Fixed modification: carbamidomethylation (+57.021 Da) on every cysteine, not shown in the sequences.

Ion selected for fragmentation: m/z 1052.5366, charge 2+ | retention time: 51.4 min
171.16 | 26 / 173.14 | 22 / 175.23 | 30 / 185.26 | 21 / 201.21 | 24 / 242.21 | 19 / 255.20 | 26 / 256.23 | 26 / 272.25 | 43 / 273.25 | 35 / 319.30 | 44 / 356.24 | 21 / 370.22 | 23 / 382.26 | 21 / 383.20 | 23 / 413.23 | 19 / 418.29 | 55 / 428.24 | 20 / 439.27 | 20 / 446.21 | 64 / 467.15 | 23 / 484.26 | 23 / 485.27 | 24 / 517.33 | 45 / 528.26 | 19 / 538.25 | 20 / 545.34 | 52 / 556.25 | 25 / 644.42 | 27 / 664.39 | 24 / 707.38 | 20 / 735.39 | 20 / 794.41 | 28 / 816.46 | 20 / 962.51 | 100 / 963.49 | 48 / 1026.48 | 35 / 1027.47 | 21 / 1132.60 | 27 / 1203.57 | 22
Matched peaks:
319.30 → y3
418.29 → y4
517.33 → y5
707.38 → y6
794.41 → y7
962.51 → y9
1132.60 → y11
1203.57 → y12
255.20 → b3-H2O
256.23 → b3-NH3
356.24 → b4-H2O
413.23 → b5-H2O
484.26 → b6-H2O
485.27 → b6-NH3
556.25 → b7-NH3
545.34 → a7
963.49 → y9+i
Peptide: GNTTGAASIQAGLPASW(+3.99)VVGDK - 40%
Precursor neutral mass: 2103.059 Da

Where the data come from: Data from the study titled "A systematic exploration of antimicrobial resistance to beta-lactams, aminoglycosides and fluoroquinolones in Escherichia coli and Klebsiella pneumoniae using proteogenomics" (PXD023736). Species of origin: Escherichia coli. Sample details: material: cell pellet; medium: Mueller-Hinton II broth; time: overnight culture. The protein sample was treated with trypsin for digestion. Instrument: Orbitrap Fusion Lumos; fragmentation: HCD. The fragment scans are low resolution (about ±0.5 m/z).